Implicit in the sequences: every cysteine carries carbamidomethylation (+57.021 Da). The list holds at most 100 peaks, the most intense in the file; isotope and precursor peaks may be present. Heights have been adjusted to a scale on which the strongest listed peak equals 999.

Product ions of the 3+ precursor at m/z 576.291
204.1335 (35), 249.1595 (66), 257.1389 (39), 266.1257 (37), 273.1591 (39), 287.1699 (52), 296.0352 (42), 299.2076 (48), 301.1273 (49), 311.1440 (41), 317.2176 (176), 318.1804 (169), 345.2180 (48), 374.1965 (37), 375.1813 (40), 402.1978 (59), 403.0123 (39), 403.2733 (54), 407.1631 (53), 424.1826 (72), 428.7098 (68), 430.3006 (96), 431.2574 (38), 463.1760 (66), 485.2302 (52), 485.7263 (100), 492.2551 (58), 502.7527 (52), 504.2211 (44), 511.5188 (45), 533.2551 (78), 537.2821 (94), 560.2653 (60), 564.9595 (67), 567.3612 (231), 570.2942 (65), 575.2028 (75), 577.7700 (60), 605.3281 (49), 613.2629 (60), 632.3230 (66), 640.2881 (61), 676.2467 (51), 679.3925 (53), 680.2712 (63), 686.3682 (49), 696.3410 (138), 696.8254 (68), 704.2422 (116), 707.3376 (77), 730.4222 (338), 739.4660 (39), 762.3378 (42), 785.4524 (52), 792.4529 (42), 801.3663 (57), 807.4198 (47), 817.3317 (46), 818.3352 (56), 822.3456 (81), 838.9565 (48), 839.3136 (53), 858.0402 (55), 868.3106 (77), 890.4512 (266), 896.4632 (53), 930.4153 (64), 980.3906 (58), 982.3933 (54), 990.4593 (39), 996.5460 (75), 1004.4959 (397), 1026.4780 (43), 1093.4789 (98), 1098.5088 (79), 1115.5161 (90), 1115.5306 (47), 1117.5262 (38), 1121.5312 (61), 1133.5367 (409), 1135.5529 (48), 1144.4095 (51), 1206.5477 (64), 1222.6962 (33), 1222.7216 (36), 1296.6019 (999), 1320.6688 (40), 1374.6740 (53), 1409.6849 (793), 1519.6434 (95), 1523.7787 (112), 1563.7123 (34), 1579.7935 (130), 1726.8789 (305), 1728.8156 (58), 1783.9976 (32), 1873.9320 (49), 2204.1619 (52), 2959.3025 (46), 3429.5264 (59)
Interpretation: FGILYENCYHILGK
Chance of being right: 99%
Modified residues: only the fixed ones
Molecular formula: C81H119N19O21S
Monoisotopic mass: 1725.8549 Da
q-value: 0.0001
Species: Mus musculus
Precursor neutral mass: 1725.851 Da
Residues the ladder does not order: G2-I3, G13-K14
Peak annotations: 204.1335 y2+, 317.2176 y3+, 430.3006 y4+, 567.3612 y5+, 730.4222 y6+, 890.4512 y7+, 1004.4959 y8+, 502.7527 y8++, 1133.5367 y9+, 1296.6019 y10+, 1409.6849 y11+, 1579.7935 y13+, 318.1804 b3+, 299.2076 y3-H2O+, 1115.5306 y9-H2O+, 696.3410 y11-H2O++, 696.8254 b11-H2O++, 1563.7123 b13-NH3+, 301.1273 internal YH, 575.2028 internal NCYH

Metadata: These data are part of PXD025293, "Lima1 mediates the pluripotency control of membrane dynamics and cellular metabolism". Organism(s): Mus musculus. Recorded for this sample: treatment: proximity-dependent biotinylation of Lima1 interactors; extract: anti-biotin antibody enrichment of biotinylated peptides. The digest was prepared with trypsin. Instrument | timsTOF Pro. Note that fragments of known charge are reported as if singly charged.